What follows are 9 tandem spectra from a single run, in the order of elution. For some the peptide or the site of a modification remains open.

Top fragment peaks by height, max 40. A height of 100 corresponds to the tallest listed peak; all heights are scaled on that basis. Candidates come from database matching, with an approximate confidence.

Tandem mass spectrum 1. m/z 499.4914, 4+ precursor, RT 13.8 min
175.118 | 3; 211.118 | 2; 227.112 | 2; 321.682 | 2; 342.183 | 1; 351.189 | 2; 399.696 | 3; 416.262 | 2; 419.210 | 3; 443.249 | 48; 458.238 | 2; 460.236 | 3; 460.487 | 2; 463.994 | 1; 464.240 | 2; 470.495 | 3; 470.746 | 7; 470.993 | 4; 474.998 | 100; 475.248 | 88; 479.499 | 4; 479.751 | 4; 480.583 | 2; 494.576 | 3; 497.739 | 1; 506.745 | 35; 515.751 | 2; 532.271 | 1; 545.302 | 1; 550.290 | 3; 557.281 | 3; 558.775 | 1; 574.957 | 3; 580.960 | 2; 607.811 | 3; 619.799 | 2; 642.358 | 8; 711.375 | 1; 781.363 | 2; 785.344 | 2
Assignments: 474.998 precursor-H3PO4⁴⁺ | 475.248 precursor-H3PO4⁴⁺ isotope | 443.249 y7²⁺ | 506.745 b9-H3PO4²⁺ | 642.358 y5 | 399.696 b7-H3PO4²⁺ | 607.811 y10²⁺ | 550.290 y9²⁺ | 175.118 y1 | 321.682 y5²⁺ | 416.262 y3 | 458.238 b4 | 211.118 b2-NH3 | 342.183 b6-H3PO4²⁺ | 545.302 y4
Suggested sequence: ARTES[Phospho]RDVDSRPEIQR, probability 0.90; else ART[Phospho]ESRDVDSRPEIQR, probability 0.10
The fragments leave the site open.
Formula: C76H132N29O32P | Intensity explained: 83% | Organism: Mus musculus | Order not fixed by the main ion series: A1-E4, S5-R6, V8-D9, S10-R11, I14-Q15

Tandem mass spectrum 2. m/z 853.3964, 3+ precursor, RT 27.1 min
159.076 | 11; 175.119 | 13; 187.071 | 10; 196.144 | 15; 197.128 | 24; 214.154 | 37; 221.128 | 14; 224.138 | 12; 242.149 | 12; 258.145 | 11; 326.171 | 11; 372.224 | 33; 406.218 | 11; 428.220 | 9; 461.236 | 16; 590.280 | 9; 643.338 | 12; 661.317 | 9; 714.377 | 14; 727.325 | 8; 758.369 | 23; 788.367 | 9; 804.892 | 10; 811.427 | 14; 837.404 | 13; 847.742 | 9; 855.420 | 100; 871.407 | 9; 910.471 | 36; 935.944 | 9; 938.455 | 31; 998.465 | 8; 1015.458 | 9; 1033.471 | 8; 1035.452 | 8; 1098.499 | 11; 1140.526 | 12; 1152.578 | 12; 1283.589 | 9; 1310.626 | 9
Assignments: 855.420 y8 | 214.154 a2 | 938.455 y9-H3PO4 | 758.369 y7 | 461.236 y4 | 837.404 y8-H2O | 242.149 b2 | 224.138 b2-H2O | 159.076 internal EG-CO | 258.145 y2-H2O | 326.171 b3-NH3 | 187.071 internal EG | 590.280 y5 | 428.220 y8²⁺ | 661.317 y6
Suggested sequence: QLTFTAEDSGKESKT[Phospho]PPAEGQEK, probability 0.75; else QLTFTAEDSGKES[Phospho]KTPPAEGQEK, probability 0.05
The fragments leave the site open.
Organism: Mus musculus

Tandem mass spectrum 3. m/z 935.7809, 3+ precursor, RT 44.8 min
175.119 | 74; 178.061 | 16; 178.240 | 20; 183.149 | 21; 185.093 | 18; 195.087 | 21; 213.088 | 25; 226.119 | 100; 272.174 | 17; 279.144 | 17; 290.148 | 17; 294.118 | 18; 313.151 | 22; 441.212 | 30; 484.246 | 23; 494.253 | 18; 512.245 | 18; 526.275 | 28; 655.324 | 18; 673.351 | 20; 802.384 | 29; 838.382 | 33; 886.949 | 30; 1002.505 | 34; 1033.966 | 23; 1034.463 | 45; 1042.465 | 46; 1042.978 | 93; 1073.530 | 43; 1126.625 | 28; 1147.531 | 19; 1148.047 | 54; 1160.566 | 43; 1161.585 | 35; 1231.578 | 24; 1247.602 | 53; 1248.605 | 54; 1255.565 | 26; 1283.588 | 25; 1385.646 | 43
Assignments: 226.119 internal GAP | 175.119 y1 | 1248.605 y11 isotope | 1247.602 y11 | 1042.465 y19²⁺ | 1034.463 y19-NH3²⁺ isotope | 1073.530 y9 | 1160.566 y10 | 1002.505 y8 | 441.212 b5 | 802.384 y6 | 526.275 y4 | 1033.966 y19-NH3²⁺ | 313.151 internal PQS | 1147.531 y21²⁺ | 512.245 b6 | 655.324 y5 | 279.144 b3-H2O | 290.148 y2
Suggested sequence: APQSGAPLPSSGNEQHSSASIFEHVDR, probability 0.90
Formula: C118H181N37O43 | Intensity explained: 54% | Order not fixed by the main ion series: A1-G5, P7-L8, P9-H16, S20-I21, H24-V25

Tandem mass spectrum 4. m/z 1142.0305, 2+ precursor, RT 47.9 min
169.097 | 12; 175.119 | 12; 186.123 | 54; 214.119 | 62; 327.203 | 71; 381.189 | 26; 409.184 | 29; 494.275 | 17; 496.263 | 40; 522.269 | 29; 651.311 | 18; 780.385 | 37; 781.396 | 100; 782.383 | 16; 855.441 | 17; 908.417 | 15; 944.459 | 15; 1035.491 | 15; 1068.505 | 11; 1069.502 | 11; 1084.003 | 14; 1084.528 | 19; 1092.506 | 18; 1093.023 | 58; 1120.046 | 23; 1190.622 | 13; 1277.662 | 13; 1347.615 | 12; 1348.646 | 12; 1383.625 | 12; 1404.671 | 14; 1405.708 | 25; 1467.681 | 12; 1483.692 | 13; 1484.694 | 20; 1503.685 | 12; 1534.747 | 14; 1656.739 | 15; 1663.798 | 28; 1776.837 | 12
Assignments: 781.396 y7 | 496.263 y4 | 522.269 b5 | 409.184 b4 | 1663.798 y17-H3PO4 | 381.189 a4 | 651.311 b6 | 494.275 a5 | 908.417 b9 | 1404.671 b15-H3PO4 | 1190.622 y12-H3PO4 | 1277.662 y13-H3PO4 | 175.119 y1 | 1503.685 y15
Suggested sequence: DVGHLEEGASGGLLS[Phospho]PSTPHSR, probability 0.90
Formula: C92H148N29O37P | Intensity explained: 38% | Organism: Mus musculus | Order not fixed by the main ion series: D1-H4, G8-A9, S10-S15, P16-T18, P19-S21

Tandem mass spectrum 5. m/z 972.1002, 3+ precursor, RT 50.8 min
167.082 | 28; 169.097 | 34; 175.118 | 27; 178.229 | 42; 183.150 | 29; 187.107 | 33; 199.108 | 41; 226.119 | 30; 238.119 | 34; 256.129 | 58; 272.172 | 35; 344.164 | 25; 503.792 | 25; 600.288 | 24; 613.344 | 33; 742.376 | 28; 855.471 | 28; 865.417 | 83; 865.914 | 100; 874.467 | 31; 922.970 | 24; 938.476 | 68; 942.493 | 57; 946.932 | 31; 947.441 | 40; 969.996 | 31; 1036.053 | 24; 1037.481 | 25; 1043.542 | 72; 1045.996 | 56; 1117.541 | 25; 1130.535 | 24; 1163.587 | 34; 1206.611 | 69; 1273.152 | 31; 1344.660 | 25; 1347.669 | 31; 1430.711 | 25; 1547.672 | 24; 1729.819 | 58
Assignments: 865.914 y15²⁺ isotope | 865.417 y15²⁺ | 1043.542 y9 | 1206.611 y10 | 256.129 b3-H2O | 1729.819 y15 | 942.493 y8 | 1045.996 y18²⁺ | 199.108 internal PT | 947.441 y16²⁺ isotope | 272.172 y2 | 169.097 internal PA | 613.344 y5 | 187.107 internal SV | 946.932 y16²⁺ | 742.376 y6 | 855.471 y7 | 175.118 y1 | 1037.481 y18-NH3²⁺ | 1430.711 y12
Suggested sequence: SSVSQS[Phospho]PAPTYPSDSHYTSLEQNVPR, probability 0.65; else S[Phospho]SVSQSPAPTYPSDSHYTSLEQNVPR, probability 0.10; else SS[Phospho]VSQSPAPTYPSDSHYTSLEQNVPR, probability 0.10; else SSVS[Phospho]QSPAPTYPSDSHYTSLEQNVPR, probability 0.05
The fragments leave the site open.
Organism: Mus musculus

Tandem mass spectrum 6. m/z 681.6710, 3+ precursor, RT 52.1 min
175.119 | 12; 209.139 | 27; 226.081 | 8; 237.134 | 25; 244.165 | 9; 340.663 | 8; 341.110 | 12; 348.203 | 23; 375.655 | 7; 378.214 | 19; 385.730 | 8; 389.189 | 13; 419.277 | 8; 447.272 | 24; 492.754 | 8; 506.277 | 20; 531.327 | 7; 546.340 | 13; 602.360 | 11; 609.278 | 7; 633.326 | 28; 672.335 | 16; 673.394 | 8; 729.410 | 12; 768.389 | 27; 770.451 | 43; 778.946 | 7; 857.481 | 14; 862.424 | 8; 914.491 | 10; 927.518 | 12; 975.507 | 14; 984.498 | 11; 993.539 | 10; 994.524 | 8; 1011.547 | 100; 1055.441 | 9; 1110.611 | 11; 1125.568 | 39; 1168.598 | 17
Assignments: 770.451 y8 | 672.335 b13-H3PO4²⁺ | 857.481 y9 | 389.189 b7-H3PO4²⁺ | 175.119 y1 | 602.360 y6 | 1055.441 b9-H2O | 340.663 b6-H3PO4²⁺ | 385.730 y8²⁺ | 673.394 y7 | 531.327 y5
Suggested sequence: MDRT[Phospho]PPPPTLSPAAVTVGR, probability 0.90
Formula: C85H144N25O29PS | Intensity explained: 22% | Organism: Mus musculus | Order not fixed by the main ion series: M1-L10, V15-G18

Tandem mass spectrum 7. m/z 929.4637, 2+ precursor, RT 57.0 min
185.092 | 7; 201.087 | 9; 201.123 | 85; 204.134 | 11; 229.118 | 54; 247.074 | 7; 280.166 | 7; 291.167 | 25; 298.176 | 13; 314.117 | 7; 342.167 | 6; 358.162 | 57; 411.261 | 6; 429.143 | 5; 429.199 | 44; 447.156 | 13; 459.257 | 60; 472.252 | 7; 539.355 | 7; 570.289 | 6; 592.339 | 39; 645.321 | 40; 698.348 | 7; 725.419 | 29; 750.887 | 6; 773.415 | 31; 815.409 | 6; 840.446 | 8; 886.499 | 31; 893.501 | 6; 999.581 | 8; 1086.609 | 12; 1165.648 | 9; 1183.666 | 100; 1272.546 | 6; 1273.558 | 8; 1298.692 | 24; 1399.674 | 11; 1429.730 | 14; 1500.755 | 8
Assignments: 1183.666 y12 | 201.123 a2 | 459.257 y5 | 358.162 b3 | 229.118 b2 | 429.199 b4 | 645.321 y7 | 592.339 y12²⁺ | 773.415 y8 | 886.499 y9 | 291.167 y3 | 1298.692 y13 | 1429.730 y14 | 298.176 internal PSI | 447.156 internal EAMD | 1086.609 y11 | 204.134 y2 | 1399.674 b13 | 1165.648 y12-H2O | 201.087 internal EA | 1500.755 y15 | 999.581 y10 | 185.092 internal PS | 247.074 internal MD | 280.166 internal PSI-H2O | 539.355 internal PSILK | 411.261 internal PSIL | 570.289 y6-H2O | 750.887 y15²⁺ | 815.409 y16²⁺
Suggested sequence: DIEAMDPSILKGEPASGK, probability 0.90
Formula: C79H132N20O29S | Intensity explained: 89% | Organism: Mus musculus | Order not fixed by the main ion series: D1-I2, G12-E13, P14-A15, G17-K18

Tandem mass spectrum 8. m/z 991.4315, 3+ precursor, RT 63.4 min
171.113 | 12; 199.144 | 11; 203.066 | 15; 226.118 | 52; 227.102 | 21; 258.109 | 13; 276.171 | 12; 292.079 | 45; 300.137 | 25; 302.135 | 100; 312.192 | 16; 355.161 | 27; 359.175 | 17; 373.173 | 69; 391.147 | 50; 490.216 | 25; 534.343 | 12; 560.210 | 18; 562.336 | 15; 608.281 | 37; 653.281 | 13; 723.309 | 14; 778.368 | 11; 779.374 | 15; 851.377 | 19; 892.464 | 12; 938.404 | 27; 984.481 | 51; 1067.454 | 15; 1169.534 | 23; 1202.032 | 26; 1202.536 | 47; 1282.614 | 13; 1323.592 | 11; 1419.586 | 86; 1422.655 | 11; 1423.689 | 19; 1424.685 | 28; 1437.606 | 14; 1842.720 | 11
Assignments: 302.135 b3 | 1419.586 y14-H3PO4 | 373.173 b4 | 1202.536 y23-H3PO4²⁺ isotope | 608.281 y5 | 938.404 y9 | 355.161 b4-H2O | 1202.032 y23-H3PO4²⁺ | 851.377 y8 | 312.192 internal PLT | 562.336 internal PLTLH | 203.066 b2 | 1067.454 y10 | 723.309 y6 | 171.113 internal VA
Suggested sequence: SDVAVPLTLHGYSDPGS[Phospho]EESGADC[Carbamidomethyl]SVSR, probability 0.50; else SDVAVPLTLHGYS[Phospho]DPGSEESGADC[Carbamidomethyl]SVSR, probability 0.25; else SDVAVPLT[Phospho]LHGYSDPGSEESGADC[Carbamidomethyl]SVSR, probability 0.15
The fragments leave the site open.
Organism: Mus musculus

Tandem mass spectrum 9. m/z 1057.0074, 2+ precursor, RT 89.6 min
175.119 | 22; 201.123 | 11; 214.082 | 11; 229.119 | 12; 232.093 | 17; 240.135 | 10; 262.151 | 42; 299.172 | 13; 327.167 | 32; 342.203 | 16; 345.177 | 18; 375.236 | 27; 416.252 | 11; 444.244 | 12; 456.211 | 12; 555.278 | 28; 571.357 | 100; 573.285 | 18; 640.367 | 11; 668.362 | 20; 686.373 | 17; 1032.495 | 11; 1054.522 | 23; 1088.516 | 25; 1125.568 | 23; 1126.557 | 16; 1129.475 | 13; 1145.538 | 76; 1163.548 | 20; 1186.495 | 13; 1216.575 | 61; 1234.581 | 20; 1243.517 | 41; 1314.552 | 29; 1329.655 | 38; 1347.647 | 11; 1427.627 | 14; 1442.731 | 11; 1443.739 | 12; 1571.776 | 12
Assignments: 571.357 y5 | 1145.538 y12-H3PO4 | 1216.575 y13-H3PO4 | 262.151 y2 | 1243.517 y12 | 1329.655 y14-H3PO4 | 327.167 b4-H2O | 1314.552 y13 | 555.278 b6-H2O | 375.236 y3 | 1088.516 y11-H3PO4 | 175.119 y1 | 668.362 b7-H2O | 345.177 b4 | 573.285 b6 | 686.373 b7 | 232.093 b3 | 342.203 internal IVE | 1427.627 y14 | 1186.495 y11 | 1129.475 y10 | 299.172 internal LAGG | 229.119 internal VE | 444.244 b5 | 1443.739 y15-H3PO4 isotope | 1571.776 y16-H3PO4 | 416.252 a5 | 1442.731 y15-H3PO4 | 214.082 b3-H2O | 201.123 internal SI
Suggested sequence: SGSIVELLAGGGSSC[Carbamidomethyl]S[Phospho]PVLSR, probability 0.90; else SGSIVELLAGGGSS[Phospho]C[Carbamidomethyl]SPVLSR, probability 0.05
The fragments leave the site open.
Formula: C84H146N25O34PS | Intensity explained: 83% | Organism: Mus musculus | Order not fixed by the main ion series: S1-S3, G12-S16, P17-V18

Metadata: Sample: Mus musculus. Mice were injected in the cortex or striatum with mouse alpha-synuclein preformed fibrils (PFFs) or monomeric alpha-synuclein as control to model early synucleinopathy. Phosphoproteomics of sensorimotor cortex homogenates 3 months post-injection compares PFF- versus monomer-injected animals for each injection site. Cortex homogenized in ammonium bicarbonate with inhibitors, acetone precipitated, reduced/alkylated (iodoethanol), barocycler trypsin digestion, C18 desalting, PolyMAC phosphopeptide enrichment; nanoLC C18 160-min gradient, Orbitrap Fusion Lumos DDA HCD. The sample: strain: C57; material: sensorimotor cortex homogenate; treatment: alpha-synuclein preformed fibrils; time: 3 months post-injection; extract: phosphopeptide enrichment (PolyMAC). Digestion enzyme: trypsin. Spectra were recorded on Orbitrap Fusion Lumos using HCD fragmentation.